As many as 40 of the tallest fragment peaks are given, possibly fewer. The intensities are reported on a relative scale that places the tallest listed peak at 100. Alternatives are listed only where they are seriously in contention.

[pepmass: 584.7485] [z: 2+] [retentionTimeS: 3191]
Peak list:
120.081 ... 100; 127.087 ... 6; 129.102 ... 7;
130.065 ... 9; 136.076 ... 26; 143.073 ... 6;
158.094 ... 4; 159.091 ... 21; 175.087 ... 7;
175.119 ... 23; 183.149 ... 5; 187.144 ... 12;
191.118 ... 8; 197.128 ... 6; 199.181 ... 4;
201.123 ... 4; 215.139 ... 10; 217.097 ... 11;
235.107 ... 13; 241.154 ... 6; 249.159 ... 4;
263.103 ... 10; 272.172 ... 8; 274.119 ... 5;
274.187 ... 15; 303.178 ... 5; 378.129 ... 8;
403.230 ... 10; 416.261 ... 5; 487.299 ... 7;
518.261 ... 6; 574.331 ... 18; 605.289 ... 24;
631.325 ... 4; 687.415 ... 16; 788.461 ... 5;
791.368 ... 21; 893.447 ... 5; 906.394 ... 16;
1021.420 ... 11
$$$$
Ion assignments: 120.081 (immonium F), 158.094 (y1-NH3), 159.091 (immonium W), 175.119 (y1), 235.107 (a2), 263.103 (b2), 274.119 (internal WS), 274.187 (y2), 378.129 (b3), 403.230 (y3), 518.261 (y4), 605.289 (y5), 791.368 (y6), 906.394 (y7), 1021.420 (y8)
Leading candidate: FDDWSDEVR (near certain, 99%)
Modifications: none
Formula: C51H69N13O19
Share of listed intensity explained: 58%
Bond coverage: 8 of 8
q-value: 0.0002

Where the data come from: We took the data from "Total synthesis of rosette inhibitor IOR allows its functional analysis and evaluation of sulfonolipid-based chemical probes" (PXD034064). Proteins were proteolysed with trypsin.